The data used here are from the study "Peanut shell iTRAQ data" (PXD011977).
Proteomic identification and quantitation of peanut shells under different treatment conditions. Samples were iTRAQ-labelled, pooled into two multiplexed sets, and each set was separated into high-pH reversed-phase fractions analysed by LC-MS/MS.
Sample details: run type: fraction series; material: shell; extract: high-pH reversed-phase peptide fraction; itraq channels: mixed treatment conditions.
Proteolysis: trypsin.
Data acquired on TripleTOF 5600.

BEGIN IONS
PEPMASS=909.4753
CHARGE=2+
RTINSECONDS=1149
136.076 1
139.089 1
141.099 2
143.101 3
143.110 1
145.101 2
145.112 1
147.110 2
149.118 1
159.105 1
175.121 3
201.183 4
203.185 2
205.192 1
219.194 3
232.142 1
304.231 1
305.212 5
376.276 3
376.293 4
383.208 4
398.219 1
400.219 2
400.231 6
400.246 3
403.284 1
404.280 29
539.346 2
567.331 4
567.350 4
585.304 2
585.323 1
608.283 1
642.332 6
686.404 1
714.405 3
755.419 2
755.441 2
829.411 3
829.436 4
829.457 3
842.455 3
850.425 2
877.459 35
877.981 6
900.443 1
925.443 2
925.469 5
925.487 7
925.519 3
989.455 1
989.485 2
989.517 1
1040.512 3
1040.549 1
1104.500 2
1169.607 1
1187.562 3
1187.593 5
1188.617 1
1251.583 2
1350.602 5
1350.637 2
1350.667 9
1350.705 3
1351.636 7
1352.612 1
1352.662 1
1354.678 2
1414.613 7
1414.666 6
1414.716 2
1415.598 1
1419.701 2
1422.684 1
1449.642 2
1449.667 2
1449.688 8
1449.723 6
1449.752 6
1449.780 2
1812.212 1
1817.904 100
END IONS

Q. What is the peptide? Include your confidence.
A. (+304.21)-VYFDM(+15.99)SIGGQPAGR
Confidence in the match: 0.99
Close rivals: nothing close

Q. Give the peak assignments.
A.
Y immonium 136.08
y1 175.12
y2 232.14
cleaved tag 305.21
a1 376.29
y4-NH3 383.21
y4 400.23
b1 404.28
a2 539.35
b2 567.35
y6 585.30
y7 642.33
a3 686.40
b3 714.41
y8 755.42
b4 829.44
y9 842.46
precursor-CH4SO++ 877.46
precursor-H2O++ 900.44
y10-CH4SO 925.49
y10 989.49
y11-CH4SO 1040.51
y11 1104.50
y12 1251.58
y13 1414.67